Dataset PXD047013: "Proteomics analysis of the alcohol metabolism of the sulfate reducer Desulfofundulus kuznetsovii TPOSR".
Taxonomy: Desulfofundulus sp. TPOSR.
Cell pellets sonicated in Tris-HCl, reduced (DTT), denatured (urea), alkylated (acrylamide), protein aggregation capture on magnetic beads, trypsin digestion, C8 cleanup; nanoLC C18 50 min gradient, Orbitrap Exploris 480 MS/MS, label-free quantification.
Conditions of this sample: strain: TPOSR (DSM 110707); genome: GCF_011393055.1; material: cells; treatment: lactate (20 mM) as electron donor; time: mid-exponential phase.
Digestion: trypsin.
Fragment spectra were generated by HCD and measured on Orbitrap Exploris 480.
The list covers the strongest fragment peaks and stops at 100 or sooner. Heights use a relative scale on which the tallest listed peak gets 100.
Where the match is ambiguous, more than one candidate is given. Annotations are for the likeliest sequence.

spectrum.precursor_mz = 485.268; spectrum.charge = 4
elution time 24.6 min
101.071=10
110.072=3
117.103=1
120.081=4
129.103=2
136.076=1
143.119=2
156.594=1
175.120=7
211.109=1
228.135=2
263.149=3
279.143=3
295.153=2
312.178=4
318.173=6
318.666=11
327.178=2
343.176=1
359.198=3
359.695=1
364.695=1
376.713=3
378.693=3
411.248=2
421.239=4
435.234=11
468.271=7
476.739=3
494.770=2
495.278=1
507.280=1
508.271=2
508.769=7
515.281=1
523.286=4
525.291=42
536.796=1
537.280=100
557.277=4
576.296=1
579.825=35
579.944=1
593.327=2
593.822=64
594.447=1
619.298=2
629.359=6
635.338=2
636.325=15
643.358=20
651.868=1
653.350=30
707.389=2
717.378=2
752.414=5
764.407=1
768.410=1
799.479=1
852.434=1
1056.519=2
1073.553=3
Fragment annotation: [(175.120, "y1 +R"), (312.178, "y2 +H"), (156.594, "y2 2+"), (411.248, "y3 +V"), (468.271, "y4 +G"), (525.291, "y5 +G"), (263.149, "y5 2+"), (653.350, "y6 +Q"), (327.178, "y6 2+"), (752.414, "y7 +V"), (376.713, "y7 2+"), (557.277, "b4"), (279.143, "b4 2+"), (343.176, "b5 2+ +Q"), (378.693, "b6 2+ +A"), (435.234, "b7 2+ +L"), (508.769, "b8 2+ +F"), (1073.553, "b9 +G"), (537.280, "b9 2+"), (593.822, "b10 2+ +I"), (643.358, "b11 2+ +V"), (707.389, "b12 2+ +Q"), (764.407, "b14 2+ +GG"), (295.153, "y2-NH3"), (508.271, "y5-NH3"), (636.325, "y6-NH3"), (318.666, "y6-NH3 2+"), (852.434, "b7-NH3"), (1056.519, "b9-NH3"), (228.135, "internal VQ"), (101.071, "Imm-Q"), (110.072, "Imm-H"), (120.081, "Imm-F")]
Proposed sequence: RREDQALFGIVQGGVHR, 99%
Bonds covered: 13 of 16; From protein: Queuine tRNA-ribosyltransferase (tgt, A0A1M6H7G1)